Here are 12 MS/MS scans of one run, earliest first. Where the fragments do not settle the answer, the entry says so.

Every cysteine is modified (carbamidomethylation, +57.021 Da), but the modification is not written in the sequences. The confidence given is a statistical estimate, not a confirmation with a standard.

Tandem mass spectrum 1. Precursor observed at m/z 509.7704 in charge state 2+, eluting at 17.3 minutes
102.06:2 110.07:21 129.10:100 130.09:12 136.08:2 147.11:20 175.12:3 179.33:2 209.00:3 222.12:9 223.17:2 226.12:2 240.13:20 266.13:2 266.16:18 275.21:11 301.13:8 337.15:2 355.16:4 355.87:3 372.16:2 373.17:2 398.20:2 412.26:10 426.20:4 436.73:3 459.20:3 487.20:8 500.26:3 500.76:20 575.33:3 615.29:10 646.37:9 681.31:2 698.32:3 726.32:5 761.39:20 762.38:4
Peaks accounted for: 102.06 -> a1 | 110.07 -> Imm-H | 129.10 -> y1-H2O | 130.09 -> y1-NH3 | 136.08 -> Imm-Y | 147.11 -> y1 | 240.13 -> b2-H2O | 266.16 -> HK internal | 275.21 -> y2 | 301.13 -> YH internal | 355.16 -> b3-H2O | 372.16 -> AYH internal | 373.17 -> b3 | 412.26 -> y3 | 426.20 -> b4-H2O | 487.20 -> DAYH internal | 500.26 -> AYHK internal | 500.76 -> parent-H2O++ | 575.33 -> y4 | 646.37 -> y5 | 726.32 -> b6-H2O | 761.39 -> y6
Peptide candidates: {"EKDAYHKK": "99%"}
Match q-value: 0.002
Source protein: Nucleolar transcription factor 1 (UBTF, P17480)
Residues: 339-346

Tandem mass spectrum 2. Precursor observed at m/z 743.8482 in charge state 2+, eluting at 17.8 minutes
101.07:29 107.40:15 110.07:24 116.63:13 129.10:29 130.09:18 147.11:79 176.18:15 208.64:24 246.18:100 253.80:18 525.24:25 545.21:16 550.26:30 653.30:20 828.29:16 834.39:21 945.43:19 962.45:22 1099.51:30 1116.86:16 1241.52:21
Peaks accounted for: 101.07 -> Imm-Q | 110.07 -> Imm-H | 129.10 -> y1-H2O | 130.09 -> y1-NH3 | 147.11 -> y1 | 246.18 -> y2 | 525.24 -> b5 | 550.26 -> y10++ | 653.30 -> b6 | 834.39 -> y8 | 945.43 -> y9-NH3 | 962.45 -> y9 | 1099.51 -> y10 | 1241.52 -> b12
Peptide candidates: {"TSQAHQSNSNADVK": "90%"}
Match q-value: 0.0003
Source protein: Solute carrier organic anion transporter family member 4C1 (SLCO4C1, Q6ZQN7)
Residues: 350-363

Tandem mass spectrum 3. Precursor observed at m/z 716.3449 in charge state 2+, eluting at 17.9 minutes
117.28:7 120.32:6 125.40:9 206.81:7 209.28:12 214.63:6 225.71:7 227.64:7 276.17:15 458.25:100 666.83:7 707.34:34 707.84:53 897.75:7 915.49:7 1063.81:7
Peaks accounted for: 276.17 -> y2 | 458.25 -> y7++ | 707.34 -> parent-H2O++ | 707.84 -> parent-NH3++ | 915.49 -> y7
Peptide candidates: {"QGESDPERKETR": "60%"}

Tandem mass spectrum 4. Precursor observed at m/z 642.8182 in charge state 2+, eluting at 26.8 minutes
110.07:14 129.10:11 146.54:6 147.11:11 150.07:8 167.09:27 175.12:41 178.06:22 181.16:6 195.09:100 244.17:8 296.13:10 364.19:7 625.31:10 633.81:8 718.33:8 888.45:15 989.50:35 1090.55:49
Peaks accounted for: 110.07 -> Imm-H | 167.09 -> a2 | 175.12 -> y1 | 195.09 -> b2 | 296.13 -> b3 | 633.81 -> parent-H2O++ | 888.45 -> y8 | 989.50 -> y9 | 1090.55 -> y10
Peptide candidates: {"GHTTGLSLNNDR": "90%"}
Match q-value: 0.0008
Source protein: Microsomal triglyceride transfer protein large subunit (MTTP, P55157)
Residues: 21-32

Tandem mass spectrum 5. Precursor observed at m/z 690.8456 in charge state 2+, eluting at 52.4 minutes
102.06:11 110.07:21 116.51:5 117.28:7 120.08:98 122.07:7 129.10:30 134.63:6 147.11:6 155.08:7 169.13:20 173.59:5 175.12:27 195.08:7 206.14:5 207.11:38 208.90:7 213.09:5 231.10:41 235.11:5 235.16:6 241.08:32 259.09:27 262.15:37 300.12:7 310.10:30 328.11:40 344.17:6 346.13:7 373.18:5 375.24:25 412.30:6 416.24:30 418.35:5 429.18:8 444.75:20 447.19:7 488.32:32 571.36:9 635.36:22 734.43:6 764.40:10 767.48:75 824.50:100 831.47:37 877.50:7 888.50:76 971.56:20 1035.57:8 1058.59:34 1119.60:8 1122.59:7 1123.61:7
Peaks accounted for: 102.06 -> a1 | 120.08 -> Imm-F | 155.08 -> GP internal | 175.12 -> y1 | 207.11 -> SF-CO internal | 231.10 -> a2 | 235.11 -> SF internal | 241.08 -> b2-H2O | 259.09 -> b2 | 262.15 -> y2 | 328.11 -> b3-H2O | 344.17 -> PVM(ox) internal | 346.13 -> b3 | 375.24 -> y3 | 416.24 -> y7++ | 444.75 -> y8++ | 488.32 -> y4 | 571.36 -> y5-CH4SO | 635.36 -> y5 | 734.43 -> y6 | 767.48 -> y7-CH4SO | 824.50 -> y8-CH4SO | 831.47 -> y7 | 888.50 -> y8 | 971.56 -> y9-CH4SO | 1035.57 -> y9 | 1122.59 -> y10
Peptide candidates: {"EESFGPVM(ox)IISR": "99%"}
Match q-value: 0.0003
Source protein: Cytosolic 10-formyltetrahydrofolate dehydrogenase (ALDH1L1, O75891)
Residues: 803-814

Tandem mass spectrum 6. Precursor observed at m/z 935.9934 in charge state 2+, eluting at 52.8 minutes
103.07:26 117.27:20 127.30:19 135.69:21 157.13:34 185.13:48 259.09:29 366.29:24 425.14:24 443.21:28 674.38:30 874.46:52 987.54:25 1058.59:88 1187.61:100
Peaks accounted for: 157.13 -> a2 | 185.13 -> b2 | 259.09 -> EE internal | 443.21 -> b4 | 674.38 -> y5 | 874.46 -> y7 | 987.54 -> y8 | 1058.59 -> y9 | 1187.61 -> y10
Peptide candidates: {"ALEELQEALAEKEELR": "90%"}
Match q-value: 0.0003
Source protein: Protein Hook homolog 1 (HOOK1, Q9UJC3)
Residues: 183-198

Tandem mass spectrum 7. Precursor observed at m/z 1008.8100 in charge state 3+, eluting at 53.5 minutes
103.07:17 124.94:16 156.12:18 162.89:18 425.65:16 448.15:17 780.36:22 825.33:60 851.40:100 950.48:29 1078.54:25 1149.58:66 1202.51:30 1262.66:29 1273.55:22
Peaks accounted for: 780.36 -> y7 | 825.33 -> b15++ | 851.40 -> y8 | 950.48 -> y9 | 1078.54 -> y10 | 1149.58 -> y11 | 1202.51 -> b11 | 1262.66 -> y12 | 1273.55 -> b12
Peptide candidates: {"ILGRNDDDSSEAM(ox)NDILAQVATNTETSK": "90%"}
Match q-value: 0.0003
Source protein: AP-1 complex subunit gamma-1 (AP1G1, O43747)
Residues: 255-282

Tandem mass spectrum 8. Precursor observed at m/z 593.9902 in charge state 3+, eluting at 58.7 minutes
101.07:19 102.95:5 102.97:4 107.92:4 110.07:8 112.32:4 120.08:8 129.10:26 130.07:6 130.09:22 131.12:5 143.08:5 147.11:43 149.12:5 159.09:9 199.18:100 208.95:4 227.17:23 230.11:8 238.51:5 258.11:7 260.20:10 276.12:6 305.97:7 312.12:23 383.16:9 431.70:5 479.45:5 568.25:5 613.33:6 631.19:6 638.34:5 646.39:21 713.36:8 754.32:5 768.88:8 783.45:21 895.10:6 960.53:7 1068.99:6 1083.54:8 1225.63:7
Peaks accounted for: 101.07 -> Imm-Q | 110.07 -> Imm-H | 129.10 -> y1-H2O | 130.09 -> y1-NH3 | 143.08 -> AA internal | 147.11 -> y1 | 159.09 -> Imm-W | 199.18 -> a2 | 227.17 -> b2 | 230.11 -> QE-CO internal | 258.11 -> QE internal | 260.20 -> y2 | 613.33 -> y10++ | 646.39 -> y5 | 713.36 -> y12++ | 768.88 -> y13-NH3++ | 783.45 -> y6 | 1225.63 -> y10
Peptide candidates: {"LLQEAAANWHSWLIK": "99%"}
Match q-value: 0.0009
Source protein: V-type proton ATPase 116 kDa subunit a 4 (ATP6V0A4, Q9HBG4)
Residues: 284-298

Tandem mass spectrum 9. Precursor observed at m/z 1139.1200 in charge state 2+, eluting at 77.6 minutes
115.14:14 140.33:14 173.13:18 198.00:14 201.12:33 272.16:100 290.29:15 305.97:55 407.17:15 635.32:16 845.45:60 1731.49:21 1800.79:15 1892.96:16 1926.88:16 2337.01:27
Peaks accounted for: 173.13 -> a2 | 201.12 -> b2 | 272.16 -> b3 | 635.32 -> y5 | 845.45 -> y7
Peptide candidates: {"TVAIPALSSGIFQFPLNLCTK": "90%"}
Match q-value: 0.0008
Source protein: Protein mono-ADP-ribosyltransferase PARP9 (PARP9, Q8IXQ6)
Residues: 233-253

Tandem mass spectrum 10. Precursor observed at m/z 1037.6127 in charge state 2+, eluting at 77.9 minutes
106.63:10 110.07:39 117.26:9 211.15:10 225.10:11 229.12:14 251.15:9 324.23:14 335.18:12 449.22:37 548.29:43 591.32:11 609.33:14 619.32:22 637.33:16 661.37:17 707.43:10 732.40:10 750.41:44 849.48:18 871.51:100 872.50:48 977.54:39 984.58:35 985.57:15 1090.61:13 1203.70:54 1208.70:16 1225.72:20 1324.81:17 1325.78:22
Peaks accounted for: 110.07 -> Imm-H | 211.15 -> IP internal | 225.10 -> SH internal | 229.12 -> b2 | 251.15 -> HL internal | 324.23 -> LIP internal | 335.18 -> y3 | 449.22 -> y4 | 548.29 -> y5 | 619.32 -> b6-H2O | 637.33 -> b6 | 661.37 -> y6 | 707.43 -> b13++ | 732.40 -> b7-H2O | 750.41 -> b7 | 849.48 -> b8 | 871.51 -> y8 | 977.54 -> b9 | 984.58 -> y9 | 1090.61 -> b10 | 1203.70 -> b11 | 1208.70 -> y11-NH3 | 1225.72 -> y11 | 1324.81 -> y12
Peptide candidates: {"EVLASHLVQLIPILVNGMK": "99%"}
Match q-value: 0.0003
Source protein: Transportin-2 (TNPO2, O14787)
Residues: 289-307

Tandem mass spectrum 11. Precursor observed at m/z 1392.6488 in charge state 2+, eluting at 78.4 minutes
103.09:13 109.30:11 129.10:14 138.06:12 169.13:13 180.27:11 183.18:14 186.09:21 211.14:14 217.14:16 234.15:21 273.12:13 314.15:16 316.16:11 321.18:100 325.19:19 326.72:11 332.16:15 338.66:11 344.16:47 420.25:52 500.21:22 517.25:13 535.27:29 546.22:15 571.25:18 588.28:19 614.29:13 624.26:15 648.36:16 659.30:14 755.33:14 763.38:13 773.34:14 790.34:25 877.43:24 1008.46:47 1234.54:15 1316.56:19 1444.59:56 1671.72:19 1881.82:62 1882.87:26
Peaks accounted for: 129.10 -> y1-H2O | 186.09 -> AN internal | 211.14 -> LP internal | 217.14 -> a2 | 234.15 -> y2 | 273.12 -> SAN internal | 314.15 -> b3-H2O | 321.18 -> y3 | 325.19 -> PLN internal | 332.16 -> b3 | 344.16 -> SANA internal | 420.25 -> y4 | 500.21 -> b5-NH3 | 517.25 -> b5 | 535.27 -> y5 | 571.25 -> b6-NH3 | 588.28 -> b6 | 648.36 -> y6 | 763.38 -> y7 | 790.34 -> b8 | 877.43 -> y8 | 1008.46 -> y9 | 1444.59 -> y12 | 1671.72 -> y14
Peptide candidates: {"LMSANASDLPLNIECFMNDLDVSSK": "99%"}
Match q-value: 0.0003
Source protein: Heat shock 70 kDa protein 4L (HSPA4L, O95757)
Residues: 276-300

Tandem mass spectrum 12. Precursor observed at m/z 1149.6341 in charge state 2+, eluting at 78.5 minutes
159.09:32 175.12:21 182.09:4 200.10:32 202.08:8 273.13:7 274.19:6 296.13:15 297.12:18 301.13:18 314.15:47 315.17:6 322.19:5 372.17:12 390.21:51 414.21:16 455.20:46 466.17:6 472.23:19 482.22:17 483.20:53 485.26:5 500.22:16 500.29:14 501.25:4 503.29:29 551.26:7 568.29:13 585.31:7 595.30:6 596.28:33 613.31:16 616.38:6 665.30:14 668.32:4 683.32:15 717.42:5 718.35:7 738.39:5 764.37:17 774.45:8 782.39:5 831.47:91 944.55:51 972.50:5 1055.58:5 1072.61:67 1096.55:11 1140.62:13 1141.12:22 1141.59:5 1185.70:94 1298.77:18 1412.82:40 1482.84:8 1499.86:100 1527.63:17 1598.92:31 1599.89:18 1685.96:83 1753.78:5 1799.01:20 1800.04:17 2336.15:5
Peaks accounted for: 159.09 -> Imm-W | 175.12 -> y1 | 182.09 -> b2-H2O | 200.10 -> b2 | 202.08 -> SN internal | 273.13 -> NW-CO internal | 296.13 -> b3-H2O | 297.12 -> b3-NH3 | 301.13 -> NW internal | 314.15 -> b3 | 315.17 -> SNI internal | 372.17 -> ANW internal | 390.21 -> y4 | 414.21 -> NWL internal | 472.23 -> a4 | 482.22 -> b4-H2O | 483.20 -> b4-NH3 | 500.22 -> b4 | 501.25 -> NWLS internal | 503.29 -> y5 | 585.31 -> a5 | 595.30 -> b5-H2O | 596.28 -> b5-NH3 | 613.31 -> b5 | 616.38 -> y6 | 683.32 -> b6-NH3 | 717.42 -> y7 | 774.45 -> y8 | 782.39 -> b7-NH3 | 831.47 -> y9 | 944.55 -> y10 | 1055.58 -> y11-NH3 | 1072.61 -> y11 | 1096.55 -> b10-NH3 | 1140.62 -> parent-H2O++ | 1141.12 -> parent-NH3++ | 1185.70 -> y12 | 1298.77 -> y13 | 1412.82 -> y14 | 1482.84 -> y15-NH3 | 1499.86 -> y15 | 1598.92 -> y16 | 1685.96 -> y17
Peptide candidates: {"QANWLSVSNIIQLGGTIIGSAR": "99%"}
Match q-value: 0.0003
Source protein: ATP-dependent 6-phosphofructokinase, liver type (PFKL, P17858)
Residues: 67-88

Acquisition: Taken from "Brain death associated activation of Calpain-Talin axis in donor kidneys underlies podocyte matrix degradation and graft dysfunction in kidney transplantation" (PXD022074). Biological source: Homo sapiens. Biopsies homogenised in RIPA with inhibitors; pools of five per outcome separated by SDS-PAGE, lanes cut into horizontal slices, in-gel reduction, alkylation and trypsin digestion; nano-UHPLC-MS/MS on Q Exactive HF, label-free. Sample details: run type: fraction series; material: kidney cortex biopsy, pooled; fraction: gel slice 08. Proteolysis: trypsin. Source instrument: Q Exactive HF.